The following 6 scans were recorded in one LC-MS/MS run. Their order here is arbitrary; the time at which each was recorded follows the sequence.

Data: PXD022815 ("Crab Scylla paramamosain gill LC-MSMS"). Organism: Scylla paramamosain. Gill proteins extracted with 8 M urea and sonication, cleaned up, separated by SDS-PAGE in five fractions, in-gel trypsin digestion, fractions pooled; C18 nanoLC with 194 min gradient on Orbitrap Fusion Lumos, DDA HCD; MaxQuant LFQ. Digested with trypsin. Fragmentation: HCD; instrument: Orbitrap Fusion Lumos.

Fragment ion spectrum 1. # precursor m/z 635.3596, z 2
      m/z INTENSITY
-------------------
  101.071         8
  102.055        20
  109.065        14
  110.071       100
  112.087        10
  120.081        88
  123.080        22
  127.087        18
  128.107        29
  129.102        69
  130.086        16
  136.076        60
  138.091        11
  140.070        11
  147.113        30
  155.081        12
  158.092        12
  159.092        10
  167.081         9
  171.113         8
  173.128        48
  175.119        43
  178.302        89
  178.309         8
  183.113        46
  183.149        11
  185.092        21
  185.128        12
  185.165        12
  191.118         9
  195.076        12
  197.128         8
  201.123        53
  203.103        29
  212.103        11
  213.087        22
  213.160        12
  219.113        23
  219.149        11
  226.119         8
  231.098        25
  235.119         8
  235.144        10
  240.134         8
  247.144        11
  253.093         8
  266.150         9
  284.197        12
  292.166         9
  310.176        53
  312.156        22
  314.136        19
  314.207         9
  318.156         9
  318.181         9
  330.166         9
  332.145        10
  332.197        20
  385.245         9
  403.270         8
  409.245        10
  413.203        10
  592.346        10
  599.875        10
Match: VTETVLAFVYK (very high)
Interpreted peaks: {"102.055": "imm(E)", "120.081": "imm(F)", "129.102": "y(1)-H2O+", "130.086": "y(1)-NH3+", "136.076": "imm(Y)", "147.113": "y(1)+", "173.128": "a(2)+", "183.113": "b(2)-H2O+", "201.123": "b(2)+", "284.197": "int(VLA)", "292.166": "y(2)-H2O+", "310.176": "y(2)+", "312.156": "b(3)-H2O+", "314.136": "int(TET-H2O)", "314.207": "int(TVL)", "318.181": "int(AFV)", "330.166": "b(3)+", "332.145": "int(TET)", "332.197": "int(LAF)", "385.245": "int(TVLA)", "409.245": "y(3)+", "413.203": "b(4)-H2O+"}
Recorded at 54.7 min

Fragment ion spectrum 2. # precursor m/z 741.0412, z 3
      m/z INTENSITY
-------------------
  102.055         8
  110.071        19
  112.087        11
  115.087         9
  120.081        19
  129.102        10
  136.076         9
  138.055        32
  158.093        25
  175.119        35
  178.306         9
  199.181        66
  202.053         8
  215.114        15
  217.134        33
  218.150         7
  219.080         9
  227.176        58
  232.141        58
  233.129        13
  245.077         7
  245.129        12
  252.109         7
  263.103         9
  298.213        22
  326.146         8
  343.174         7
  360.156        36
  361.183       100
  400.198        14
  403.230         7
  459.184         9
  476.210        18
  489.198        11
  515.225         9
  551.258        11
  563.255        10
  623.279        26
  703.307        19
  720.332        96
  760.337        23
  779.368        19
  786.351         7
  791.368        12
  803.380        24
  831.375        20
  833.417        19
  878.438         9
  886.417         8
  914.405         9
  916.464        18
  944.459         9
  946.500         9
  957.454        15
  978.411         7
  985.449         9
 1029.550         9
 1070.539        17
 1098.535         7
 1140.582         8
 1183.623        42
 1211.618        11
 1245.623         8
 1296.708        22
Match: ILAM(+15.99)PYRDGNGAIIPFDEGR (very high)
Interpreted peaks: {"102.055": "imm(E)", "112.087": "imm(R-NH3)", "120.081": "imm(F)", "136.076": "imm(Y)", "158.093": "y(1)-NH3+", "175.119": "y(1)+", "199.181": "a(2)+", "215.114": "y(2)-NH3+", "217.134": "int(PF-CO)", "219.080": "int(AM(+15.99))", "227.176": "b(2)+", "232.141": "y(2)+", "245.077": "int(DE)", "245.129": "int(PF)", "263.103": "int(FD)", "298.213": "b(3)+", "343.174": "y(3)-H2O+", "360.156": "int(PFD)", "361.183": "y(3)+", "459.184": "y(4)-NH3+", "476.210": "y(4)+", "489.198": "int(PFDE)", "623.279": "y(5)+", "703.307": "y(6)-NH3+", "720.332": "y(6)+", "833.417": "y(7)+", "946.500": "y(8)+", "1140.582": "b(11)-CH4SO+", "1211.618": "b(12)-CH4SO+", "1245.623": "y(12)+"}
Recorded at 47.7 min

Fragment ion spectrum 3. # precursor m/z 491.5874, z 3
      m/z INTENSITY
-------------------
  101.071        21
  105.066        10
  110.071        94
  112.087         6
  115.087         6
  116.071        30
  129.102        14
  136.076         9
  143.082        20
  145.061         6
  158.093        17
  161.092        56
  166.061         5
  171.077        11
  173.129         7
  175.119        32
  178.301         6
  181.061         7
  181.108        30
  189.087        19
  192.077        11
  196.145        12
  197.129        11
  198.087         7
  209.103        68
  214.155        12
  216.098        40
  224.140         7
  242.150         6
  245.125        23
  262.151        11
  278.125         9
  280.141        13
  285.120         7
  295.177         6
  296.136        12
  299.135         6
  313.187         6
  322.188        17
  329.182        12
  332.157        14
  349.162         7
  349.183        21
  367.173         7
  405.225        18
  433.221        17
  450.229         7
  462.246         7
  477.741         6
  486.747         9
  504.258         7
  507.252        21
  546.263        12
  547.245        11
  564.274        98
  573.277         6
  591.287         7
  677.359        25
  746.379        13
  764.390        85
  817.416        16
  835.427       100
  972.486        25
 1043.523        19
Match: TSQLAHASIGGTSSR (very high)
Interpreted peaks: {"101.071": "imm(Q)", "110.071": "imm(H)", "112.087": "imm(R-NH3)", "158.093": "y(1)-NH3+", "161.092": "a(2)+", "171.077": "b(2)-H2O+", "175.119": "y(1)+", "181.108": "int(AH-CO)", "189.087": "b(2)+", "198.087": "int(SQ-H2O)", "209.103": "int(AH)", "214.155": "int(QL-CO)", "216.098": "int(SQ)", "242.150": "int(QL)", "245.125": "y(2)-NH3+", "262.151": "y(2)+", "278.125": "int(HAS-H2O)", "280.141": "int(AHA)", "296.136": "int(HAS)", "299.135": "b(3)-H2O+", "313.187": "int(QLA)", "322.188": "int(LAH)", "329.182": "int(SQL)", "332.157": "y(3)-NH3+", "349.183": "y(3)+", "367.173": "int(AHAS)", "450.229": "y(4)+", "477.741": "y(10)-H2O++", "486.747": "y(10)++", "507.252": "y(5)+", "546.263": "y(6)-H2O+", "547.245": "y(6)-NH3+", "564.274": "y(6)+", "677.359": "y(7)+", "746.379": "y(8)-H2O+", "764.390": "y(8)+", "817.416": "y(9)-H2O+", "835.427": "y(9)+", "972.486": "y(10)+", "1043.523": "y(11)+"}
Recorded at 15.5 min

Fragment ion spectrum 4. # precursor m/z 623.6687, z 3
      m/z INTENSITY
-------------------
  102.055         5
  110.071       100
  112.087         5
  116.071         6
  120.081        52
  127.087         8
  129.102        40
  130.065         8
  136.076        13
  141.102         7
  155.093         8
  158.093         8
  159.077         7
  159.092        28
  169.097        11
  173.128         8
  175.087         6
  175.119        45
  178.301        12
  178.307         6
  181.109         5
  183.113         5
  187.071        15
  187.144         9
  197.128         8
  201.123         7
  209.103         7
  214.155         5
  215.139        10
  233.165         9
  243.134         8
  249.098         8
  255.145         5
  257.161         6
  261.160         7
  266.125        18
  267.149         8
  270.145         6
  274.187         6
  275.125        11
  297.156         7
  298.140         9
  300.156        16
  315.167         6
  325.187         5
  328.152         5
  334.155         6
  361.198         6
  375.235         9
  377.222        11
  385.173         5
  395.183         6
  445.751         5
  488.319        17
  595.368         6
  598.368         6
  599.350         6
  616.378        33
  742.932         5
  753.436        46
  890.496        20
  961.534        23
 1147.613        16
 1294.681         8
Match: KGELFFWAHHQLTVR (very high)
Interpreted peaks: {"102.055": "imm(E)", "110.071": "imm(H)", "112.087": "imm(R-NH3)", "120.081": "imm(F)", "158.093": "y(1)-NH3+", "159.077": "int(GE-CO)", "159.092": "imm(W)", "169.097": "b(2)-NH3+", "173.128": "int(TV-CO)", "175.119": "y(1)+", "181.109": "int(AH-CO)", "183.113": "int(TV-H2O)", "187.071": "int(GE)", "187.144": "int(LT-CO)", "197.128": "int(LT-H2O)", "201.123": "int(TV)", "209.103": "int(AH)", "215.139": "int(LT)", "233.165": "int(LF-CO)", "243.134": "int(EL)", "257.161": "y(2)-NH3+", "261.160": "int(LF)", "266.125": "int(HQ)", "274.187": "y(2)+", "275.125": "int(HH)", "297.156": "b(3)-H2O+", "298.140": "b(3)-NH3+", "300.156": "int(GEL)", "315.167": "b(3)+", "334.155": "int(FW)", "375.235": "y(3)+", "377.222": "y(6)++", "395.183": "int(WAH)", "445.751": "y(7)++", "488.319": "y(4)+", "598.368": "y(5)-H2O+", "599.350": "y(5)-NH3+", "616.378": "y(5)+", "753.436": "y(6)+", "890.496": "y(7)+", "961.534": "y(8)+", "1147.613": "y(9)+", "1294.681": "y(10)+"}
Recorded at 39.8 min

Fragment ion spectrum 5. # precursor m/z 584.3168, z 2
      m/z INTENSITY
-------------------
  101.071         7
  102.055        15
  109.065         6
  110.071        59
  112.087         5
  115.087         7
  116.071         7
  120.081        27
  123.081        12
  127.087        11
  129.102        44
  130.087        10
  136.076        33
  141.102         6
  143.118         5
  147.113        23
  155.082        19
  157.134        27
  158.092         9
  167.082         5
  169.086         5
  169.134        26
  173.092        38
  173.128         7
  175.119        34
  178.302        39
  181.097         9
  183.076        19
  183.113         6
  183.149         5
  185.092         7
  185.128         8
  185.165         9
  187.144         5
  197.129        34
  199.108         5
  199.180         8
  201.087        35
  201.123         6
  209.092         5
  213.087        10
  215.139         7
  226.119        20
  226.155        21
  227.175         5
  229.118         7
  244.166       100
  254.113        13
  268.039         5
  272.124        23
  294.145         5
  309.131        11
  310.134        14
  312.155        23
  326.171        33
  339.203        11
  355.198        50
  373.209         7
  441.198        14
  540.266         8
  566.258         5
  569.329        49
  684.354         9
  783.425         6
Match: EAAIVDPVEPK (very high)
Interpreted peaks: {"102.055": "a(1)+", "129.102": "y(1)-H2O+", "130.087": "y(1)-NH3+", "147.113": "y(1)+", "173.092": "a(2)+", "183.076": "b(2)-H2O+", "201.087": "b(2)+", "226.155": "y(2)-H2O+", "244.166": "y(2)+", "254.113": "b(3)-H2O+", "272.124": "b(3)+", "312.155": "int(VDP)", "326.171": "int(PVE)", "355.198": "y(3)-H2O+", "373.209": "y(3)+", "441.198": "int(DPVE)", "569.329": "y(5)+", "684.354": "y(6)+", "783.425": "y(7)+"}
Recorded at 30.5 min

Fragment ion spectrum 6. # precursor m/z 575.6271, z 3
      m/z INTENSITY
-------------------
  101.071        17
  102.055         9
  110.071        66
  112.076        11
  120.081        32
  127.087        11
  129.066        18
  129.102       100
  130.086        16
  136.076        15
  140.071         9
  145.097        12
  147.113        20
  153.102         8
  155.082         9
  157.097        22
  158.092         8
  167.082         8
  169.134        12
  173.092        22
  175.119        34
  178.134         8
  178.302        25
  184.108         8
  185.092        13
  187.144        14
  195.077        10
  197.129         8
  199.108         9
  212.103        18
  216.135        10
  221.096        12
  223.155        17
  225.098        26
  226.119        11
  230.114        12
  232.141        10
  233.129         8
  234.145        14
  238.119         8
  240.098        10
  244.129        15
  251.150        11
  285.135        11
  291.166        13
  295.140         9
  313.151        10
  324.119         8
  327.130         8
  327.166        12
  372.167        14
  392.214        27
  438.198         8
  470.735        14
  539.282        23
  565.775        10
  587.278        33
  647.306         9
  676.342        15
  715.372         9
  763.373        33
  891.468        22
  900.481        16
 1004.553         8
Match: M(+15.99)TQTAATIKSHFTGSK (very high)
Interpreted peaks: {"101.071": "imm(Q)", "110.071": "imm(H)", "120.081": "imm(F)", "129.102": "y(1)-H2O+", "130.086": "y(1)-NH3+", "147.113": "y(1)+", "185.092": "b(2)-CH4SO+", "216.135": "y(2)-H2O+", "221.096": "a(2)+", "226.119": "int(TAA-H2O)", "234.145": "y(2)+", "244.129": "int(TAA)", "291.166": "y(3)+", "313.151": "b(3)-CH4SO+", "372.167": "int(SHF)", "392.214": "y(4)+", "539.282": "y(5)+", "676.342": "y(6)+", "763.373": "y(7)+", "891.468": "y(8)+", "1004.553": "y(9)+"}
Recorded at 16.5 min